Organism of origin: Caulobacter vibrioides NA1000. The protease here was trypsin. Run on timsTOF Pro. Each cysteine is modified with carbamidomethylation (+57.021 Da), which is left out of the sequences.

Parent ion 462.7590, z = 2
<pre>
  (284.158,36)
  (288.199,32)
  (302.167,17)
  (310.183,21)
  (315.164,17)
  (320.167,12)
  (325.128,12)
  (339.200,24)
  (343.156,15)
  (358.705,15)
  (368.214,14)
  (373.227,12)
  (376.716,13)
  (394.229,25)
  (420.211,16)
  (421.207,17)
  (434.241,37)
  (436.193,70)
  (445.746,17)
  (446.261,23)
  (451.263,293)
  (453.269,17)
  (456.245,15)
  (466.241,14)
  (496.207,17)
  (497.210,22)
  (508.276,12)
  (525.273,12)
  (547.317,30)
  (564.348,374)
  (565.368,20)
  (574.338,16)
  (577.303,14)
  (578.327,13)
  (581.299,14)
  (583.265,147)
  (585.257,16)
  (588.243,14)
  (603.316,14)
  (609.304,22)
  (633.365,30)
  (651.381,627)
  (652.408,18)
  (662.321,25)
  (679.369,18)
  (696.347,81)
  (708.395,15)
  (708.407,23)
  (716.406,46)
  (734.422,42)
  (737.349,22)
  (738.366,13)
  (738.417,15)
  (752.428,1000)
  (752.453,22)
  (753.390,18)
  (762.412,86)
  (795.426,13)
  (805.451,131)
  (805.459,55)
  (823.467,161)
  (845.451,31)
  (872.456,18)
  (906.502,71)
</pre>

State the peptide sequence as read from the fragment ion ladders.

Neutral mass 923.503 Da (precursor m/z 462.7590, 2+).

y ladder, starting at 19.018 for water plus a proton, read from the C-terminus:
y2 288.199: +269.181 = a mass that would fit L/I + R
y3 451.263: +163.064 = Y
y4 564.348: +113.085 = L/I
y5 651.381: +87.033 = S
y6 752.428: +101.047 = T
y7 823.467: +71.039 = A
Whole peptide (MH+) minus the last y ion: 101.04 = T

These singly charged ions give only part of the sequence: TATSLY<gap 269.181>. Mass does not tell L from I, so L stands for either.

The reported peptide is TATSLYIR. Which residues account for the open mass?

The gap of 269.181 is IR, calculated 269.185.
Peptide mass: 923.508 Da (calculated).

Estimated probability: 0.99
Fragment ions:
288.199	y2 +IR
451.263	y3 +Y
564.348	y4 +L
651.381	y5 +S
752.428	y6 +T
376.716	y6(2+)
823.467	y7 +A
434.241	y3-NH3
547.317	y4-NH3
633.365	y5-H2O
734.422	y6-H2O
805.459	y7-H2O
343.156	b4-H2O
456.245	b5-H2O
284.158	internal-TSL-H2O
302.167	internal-TSL